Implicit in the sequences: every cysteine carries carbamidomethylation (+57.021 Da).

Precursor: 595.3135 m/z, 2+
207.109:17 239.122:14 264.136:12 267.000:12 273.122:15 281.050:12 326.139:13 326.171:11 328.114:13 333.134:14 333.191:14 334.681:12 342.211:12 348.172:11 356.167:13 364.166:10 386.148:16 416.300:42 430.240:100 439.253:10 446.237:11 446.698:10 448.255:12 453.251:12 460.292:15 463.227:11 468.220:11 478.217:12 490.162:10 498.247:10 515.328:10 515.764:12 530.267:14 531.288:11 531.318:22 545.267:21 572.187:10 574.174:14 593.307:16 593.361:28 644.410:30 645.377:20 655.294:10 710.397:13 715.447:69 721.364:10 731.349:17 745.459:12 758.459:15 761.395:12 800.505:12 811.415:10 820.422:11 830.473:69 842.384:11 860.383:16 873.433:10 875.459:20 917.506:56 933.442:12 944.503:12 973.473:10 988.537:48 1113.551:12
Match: SNASDALDKLR (0.50) / SNASDALDKIR (0.50)
The I/L forms fit the peaks equally well.
Fragment annotation for the leading candidate: y3 (416.300) | y4 (531.318) | y5 (644.410) | y6 (715.447) | y7 (830.473) | y8 (917.506) | y9 (988.537) | b3 (273.122)

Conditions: Sample: Arabidopsis thaliana. For digestion, trypsin was used. Acquisition instrument: maXis.